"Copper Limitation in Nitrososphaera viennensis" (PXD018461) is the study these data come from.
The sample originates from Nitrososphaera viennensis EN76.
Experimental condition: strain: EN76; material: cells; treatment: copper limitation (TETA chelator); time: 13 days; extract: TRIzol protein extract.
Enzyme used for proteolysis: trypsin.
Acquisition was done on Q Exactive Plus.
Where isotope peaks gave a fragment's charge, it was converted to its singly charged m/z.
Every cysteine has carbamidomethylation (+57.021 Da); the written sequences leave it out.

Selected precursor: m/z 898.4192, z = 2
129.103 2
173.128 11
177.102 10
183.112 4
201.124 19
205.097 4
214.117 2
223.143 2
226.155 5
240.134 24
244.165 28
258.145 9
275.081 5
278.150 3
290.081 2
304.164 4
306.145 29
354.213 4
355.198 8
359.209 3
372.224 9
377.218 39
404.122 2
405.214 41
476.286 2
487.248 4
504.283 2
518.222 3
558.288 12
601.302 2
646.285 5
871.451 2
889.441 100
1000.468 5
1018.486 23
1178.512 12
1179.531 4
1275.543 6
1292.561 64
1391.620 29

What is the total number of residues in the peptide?
Peptide length = 16 residues.

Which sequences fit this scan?
VTGFVNCEPSFADQPK
Confidence: 99%
Close rivals: none close

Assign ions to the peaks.
y2 244.165, y3 372.224, y4 487.248, y5 558.288, y8 889.441, y9 1018.486, y10 1178.512, y11 1292.561, y12 1391.620, b2 201.124, b3 258.145, b4 405.214, b5 504.283, y1-H2O 129.103, y2-H2O 226.155, y3-H2O 354.213, y3-NH3 355.198, y9-H2O 1000.468, b2-H2O 183.112, b3-H2O 240.134, b6-NH3 601.302, a2 173.128, a4 377.218, a5 476.286, GF-CO internal 177.102, GF internal 205.097, VN internal 214.117, NC internal 275.081, CE internal 290.081, GFV internal 304.164, TGF internal 306.145, NCE internal 404.122, PSFAD internal 518.222, PSFADQ internal 646.285

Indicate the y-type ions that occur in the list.
y2, y3, y4, y5, y8, y9, y10, y11 and y12.

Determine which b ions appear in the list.
b2, b3, b4 and b5.

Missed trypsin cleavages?
Zero missed sites.